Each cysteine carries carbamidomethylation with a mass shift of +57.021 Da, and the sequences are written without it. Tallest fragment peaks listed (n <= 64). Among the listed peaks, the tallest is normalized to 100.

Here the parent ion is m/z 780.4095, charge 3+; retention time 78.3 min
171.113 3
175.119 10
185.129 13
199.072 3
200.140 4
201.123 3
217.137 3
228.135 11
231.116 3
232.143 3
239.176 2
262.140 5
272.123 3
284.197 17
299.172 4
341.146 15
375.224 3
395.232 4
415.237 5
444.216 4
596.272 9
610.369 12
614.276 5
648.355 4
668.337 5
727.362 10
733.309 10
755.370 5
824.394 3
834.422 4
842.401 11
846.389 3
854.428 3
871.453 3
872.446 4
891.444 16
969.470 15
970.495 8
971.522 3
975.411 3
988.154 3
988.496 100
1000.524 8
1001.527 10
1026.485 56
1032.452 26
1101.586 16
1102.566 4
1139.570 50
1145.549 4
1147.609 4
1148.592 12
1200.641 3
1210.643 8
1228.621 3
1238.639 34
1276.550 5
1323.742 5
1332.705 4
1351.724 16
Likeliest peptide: RPDDLASVDGLVIPGGESSVIDK (confidence 99%)
Modifications: none
Chemical formula: C100H167N27O37
Calculated mass: 2338.2016 Da
Error: +2.2 ppm
Share of listed intensity explained: 60%
Observed mass: 2338.207 Da
Order taken from the database: R1-A6, V8-D9, G16-E17, S18-V20, D22-K23
Labelled peaks: [(171.113, "internal GL"), (185.129, "internal LA"), (262.140, "y2"), (272.123, "internal VDG"), (341.146, "internal PGGE"), (375.224, "y3"), (648.355, "y6"), (668.337, "b6"), (755.370, "b7"), (834.422, "y8"), (891.444, "y9"), (969.470, "b9"), (988.496, "y10"), (1026.485, "b10"), (1101.586, "y11"), (1139.570, "b11"), (1200.641, "y12"), (1210.643, "a12"), (1238.639, "b12"), (1351.724, "b13")]

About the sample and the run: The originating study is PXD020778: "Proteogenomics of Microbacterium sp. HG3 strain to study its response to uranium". Organism: Microbacterium sp. Experimental condition: strain: HG3. The protein sample was treated with trypsin for digestion. Instrument of acquisition: Q Exactive HF.